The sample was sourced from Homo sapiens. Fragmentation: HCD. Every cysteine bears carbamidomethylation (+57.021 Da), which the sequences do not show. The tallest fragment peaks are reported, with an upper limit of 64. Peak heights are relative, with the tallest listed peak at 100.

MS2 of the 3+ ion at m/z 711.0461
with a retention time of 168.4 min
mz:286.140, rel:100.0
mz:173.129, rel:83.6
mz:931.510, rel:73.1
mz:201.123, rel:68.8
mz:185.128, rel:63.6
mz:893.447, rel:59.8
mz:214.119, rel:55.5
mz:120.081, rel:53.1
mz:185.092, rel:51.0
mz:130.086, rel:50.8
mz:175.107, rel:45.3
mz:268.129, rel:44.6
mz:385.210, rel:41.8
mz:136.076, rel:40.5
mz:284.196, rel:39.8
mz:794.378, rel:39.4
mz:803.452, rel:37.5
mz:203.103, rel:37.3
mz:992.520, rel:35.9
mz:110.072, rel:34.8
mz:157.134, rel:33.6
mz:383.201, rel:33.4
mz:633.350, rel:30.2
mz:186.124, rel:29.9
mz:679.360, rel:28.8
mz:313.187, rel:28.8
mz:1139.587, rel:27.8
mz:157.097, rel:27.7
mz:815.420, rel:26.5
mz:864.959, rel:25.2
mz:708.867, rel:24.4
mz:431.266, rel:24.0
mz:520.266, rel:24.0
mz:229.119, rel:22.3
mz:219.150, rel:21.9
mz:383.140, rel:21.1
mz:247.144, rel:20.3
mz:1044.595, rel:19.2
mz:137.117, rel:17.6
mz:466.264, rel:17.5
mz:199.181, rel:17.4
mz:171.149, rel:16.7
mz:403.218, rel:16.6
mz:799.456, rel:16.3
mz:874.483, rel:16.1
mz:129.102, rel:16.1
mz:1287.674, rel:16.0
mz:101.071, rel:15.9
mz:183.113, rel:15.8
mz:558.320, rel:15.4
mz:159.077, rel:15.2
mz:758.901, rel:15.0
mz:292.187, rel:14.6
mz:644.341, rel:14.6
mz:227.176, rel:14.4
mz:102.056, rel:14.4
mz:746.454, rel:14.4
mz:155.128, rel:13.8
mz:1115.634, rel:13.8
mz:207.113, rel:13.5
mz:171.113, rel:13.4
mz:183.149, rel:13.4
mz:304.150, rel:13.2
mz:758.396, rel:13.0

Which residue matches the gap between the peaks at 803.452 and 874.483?
The match is alanine (A): gap 71.031, residue mass 71.037.

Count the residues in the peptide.
Peptide length = 21 residues.

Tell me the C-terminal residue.
Asparagine [N].

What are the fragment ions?
  383.201 y3
  520.266 y4
  633.350 y5
  803.452 y7
  874.483 y8
  931.510 y9
  466.264 y9++
  1044.595 y10
  1115.634 y11
  558.320 y11++
  1287.674 y13
  644.341 y13++
  708.867 y14++
  758.396 y15++
  815.420 y16++
  864.959 y17++
  203.103 b2
  304.150 b3
  403.218 b4
  229.119 y2-NH3
  185.092 b2-H2O
  286.140 b3-H2O
  385.210 b4-H2O
  175.107 a2
  284.196 int(GIL)
  313.187 int(VVN)
  102.056 imm. E
  110.072 imm. H
  758.901 y15++ iso1

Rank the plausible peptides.
TTTVVNVEGDALGAGILHHLN (almost certain)